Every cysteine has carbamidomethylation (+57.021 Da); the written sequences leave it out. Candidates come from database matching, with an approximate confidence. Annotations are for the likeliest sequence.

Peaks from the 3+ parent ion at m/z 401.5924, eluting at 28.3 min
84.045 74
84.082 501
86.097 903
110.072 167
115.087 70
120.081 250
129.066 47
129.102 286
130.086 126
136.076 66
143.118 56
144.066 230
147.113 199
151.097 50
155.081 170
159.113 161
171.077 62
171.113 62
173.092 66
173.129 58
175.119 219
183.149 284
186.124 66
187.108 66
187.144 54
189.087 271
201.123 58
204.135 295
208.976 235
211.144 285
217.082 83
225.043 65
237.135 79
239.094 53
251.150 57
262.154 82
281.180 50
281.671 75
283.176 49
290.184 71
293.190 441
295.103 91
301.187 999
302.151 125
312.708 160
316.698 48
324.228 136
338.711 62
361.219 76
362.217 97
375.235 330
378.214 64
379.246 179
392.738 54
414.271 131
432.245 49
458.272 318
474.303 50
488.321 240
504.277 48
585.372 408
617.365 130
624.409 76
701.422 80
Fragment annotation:
84.082  Imm-K-NH3
86.097  Imm-L/I
110.072  Imm-H
129.102  y1-H2O
130.086  y1-NH3
147.113  y1
151.097  y3++
186.124  y2-H2O
187.108  y2-NH3
204.135  y2
281.180  b5-H2O++
281.671  b5-NH3++
283.176  y3-H2O
290.184  b5++
301.187  y3
312.708  y6++
324.228  internal-PLI
338.711  b6++
362.217  b3-NH3
379.246  b3
414.271  y4
624.409  y6
Possible sequences:
  KIHVTPLIPGK: 0.99
Formula: C57H99N15O13
Calculated monoisotopic mass: 1201.7547 Da
Cleavages seen: 7 of 10
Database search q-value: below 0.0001
Protein's organism: Homo sapiens
Order not fixed by the main ion series: K1-H3, V4-T5

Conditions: Organism of origin: Homo sapiens. Recorded for this sample: strain: THP-1; material: nuclear lysate; treatment: anti-QKI5 immunoprecipitation. Cleaved with trypsin. Acquired on Q Exactive with HCD.